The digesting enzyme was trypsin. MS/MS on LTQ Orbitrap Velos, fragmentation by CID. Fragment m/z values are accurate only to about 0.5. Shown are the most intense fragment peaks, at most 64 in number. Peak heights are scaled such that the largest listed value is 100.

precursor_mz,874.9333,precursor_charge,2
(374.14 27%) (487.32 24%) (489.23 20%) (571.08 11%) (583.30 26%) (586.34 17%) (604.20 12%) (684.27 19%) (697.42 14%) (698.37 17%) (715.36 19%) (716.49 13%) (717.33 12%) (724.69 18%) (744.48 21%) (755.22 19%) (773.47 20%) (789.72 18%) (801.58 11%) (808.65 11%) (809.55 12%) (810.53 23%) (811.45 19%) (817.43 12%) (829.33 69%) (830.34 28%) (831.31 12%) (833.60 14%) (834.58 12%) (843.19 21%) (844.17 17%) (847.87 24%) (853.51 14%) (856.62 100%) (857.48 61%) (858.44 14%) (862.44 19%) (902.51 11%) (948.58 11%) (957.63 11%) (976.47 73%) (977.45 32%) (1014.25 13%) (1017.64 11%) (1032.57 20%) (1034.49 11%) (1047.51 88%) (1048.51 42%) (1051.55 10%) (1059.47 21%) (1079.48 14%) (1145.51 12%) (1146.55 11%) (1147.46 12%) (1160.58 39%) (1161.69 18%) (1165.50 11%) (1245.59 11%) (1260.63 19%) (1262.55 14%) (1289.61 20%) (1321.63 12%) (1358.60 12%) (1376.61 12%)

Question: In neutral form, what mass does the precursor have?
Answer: Multiplying (m/z − 1.00728) by 2 gives a neutral mass of 1747.852 Da.

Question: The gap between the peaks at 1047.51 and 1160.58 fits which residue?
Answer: The gap comes to 113.07. The residue that fits is leucine or isoleucine (L/I), residue mass 113.08.

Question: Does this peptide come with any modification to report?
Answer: No, none.

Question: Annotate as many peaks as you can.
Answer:
- y3+, 374.14
- y4+, 487.32
- b5-H2O+, 571.08
- y5+, 586.34
- b6-H2O+, 684.27
- y6-NH3+, 698.37
- y6+, 715.36
- b7-H2O+, 755.22
- y7+, 829.33
- y7+ M+1, 830.34
- y8+, 976.47
- y8+ M+1, 977.45
- b9+, 1034.49
- y9+, 1047.51
- y9+ M+1, 1048.51
- b10-H2O+, 1145.51
- b10-H2O+ M+1, 1146.55
- y10+, 1160.58
- y10+ M+1, 1161.69
- b11+, 1262.55
- y11+, 1289.61
- b12-NH3+, 1358.60

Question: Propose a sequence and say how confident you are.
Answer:
#1 WGTDELAFNEVLAQR: 99%

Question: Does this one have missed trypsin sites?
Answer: None were missed.